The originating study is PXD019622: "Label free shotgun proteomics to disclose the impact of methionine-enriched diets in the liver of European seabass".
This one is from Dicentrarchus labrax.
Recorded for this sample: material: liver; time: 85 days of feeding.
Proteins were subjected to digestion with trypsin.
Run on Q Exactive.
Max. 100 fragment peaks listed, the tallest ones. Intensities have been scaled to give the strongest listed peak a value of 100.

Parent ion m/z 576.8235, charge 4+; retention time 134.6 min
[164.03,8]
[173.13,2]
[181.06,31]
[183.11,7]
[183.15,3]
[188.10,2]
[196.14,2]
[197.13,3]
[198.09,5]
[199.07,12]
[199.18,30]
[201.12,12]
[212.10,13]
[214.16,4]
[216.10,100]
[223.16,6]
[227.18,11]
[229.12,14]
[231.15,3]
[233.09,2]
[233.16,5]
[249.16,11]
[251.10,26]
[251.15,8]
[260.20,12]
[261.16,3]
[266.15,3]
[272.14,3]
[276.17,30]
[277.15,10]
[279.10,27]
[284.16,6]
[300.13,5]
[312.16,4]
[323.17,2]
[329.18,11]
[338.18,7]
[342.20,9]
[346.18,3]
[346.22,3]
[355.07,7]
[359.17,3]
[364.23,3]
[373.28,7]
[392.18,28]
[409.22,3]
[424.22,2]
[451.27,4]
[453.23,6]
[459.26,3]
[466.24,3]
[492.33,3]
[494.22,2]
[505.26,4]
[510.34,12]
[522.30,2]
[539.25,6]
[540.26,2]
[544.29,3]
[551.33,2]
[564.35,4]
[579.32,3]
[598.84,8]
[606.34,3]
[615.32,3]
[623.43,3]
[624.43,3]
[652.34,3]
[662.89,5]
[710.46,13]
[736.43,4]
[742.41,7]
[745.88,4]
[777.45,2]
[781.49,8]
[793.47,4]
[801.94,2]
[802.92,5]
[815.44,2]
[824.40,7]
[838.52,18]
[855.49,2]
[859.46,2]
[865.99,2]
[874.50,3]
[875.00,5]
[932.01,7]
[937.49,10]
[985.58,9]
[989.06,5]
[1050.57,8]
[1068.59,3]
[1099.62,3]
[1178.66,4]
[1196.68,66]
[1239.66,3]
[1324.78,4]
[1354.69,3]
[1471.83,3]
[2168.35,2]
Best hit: SQILDYLFKPNFGASLHILK - 99%
Chemical formula: C110H170N26O28
Intensity explained: 75%
Cleavages seen: 16 of 19
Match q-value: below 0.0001
Source protein: Galactocerebrosidase (galcb, A0A8C4NK03)
Stretches of unproven order: S1-Q2, Y6-L7, L19-K20
Fragment matches:
mz,ion
216.10,b2
1196.68,y11
199.18,IL-28 internal
276.17,FK internal
392.18,LDY internal
279.10,DY internal
251.10,DY-28 internal
838.52,y8
229.12,LD internal
212.10,PN internal
710.46,y6
199.07,b2-17
260.20,y2
201.12,SL internal
510.34,y4
249.16,YL-28 internal
329.18,b3
227.18,IL internal
277.15,YL internal
342.20,ILD internal
985.58,y9
781.49,y7
251.15,LH internal
598.84,y11^2
183.11,SL-18 internal
932.01,y16^2
373.28,y3
338.18,SLH internal
223.16,LH-28 internal
539.25,DYLF internal
875.00,y15^2 isotope
233.16,LF-28 internal
198.09,b2-18
662.89,y12^2
312.16,b3-17
1178.66,y11-18
451.27,SLHI internal
736.43,y13^2
1324.78,y12
505.26,ILDY internal
874.50,y15^2
1471.83,y13
623.43,y5
261.16,LF internal
1099.62,y10
364.23,LHI internal
409.22,ASLH internal
492.33,y4-18
359.17,PNF internal
540.26,b5-17
865.99,y15-17^2
424.22,YLF internal
173.13,SL-28 internal
188.10,a2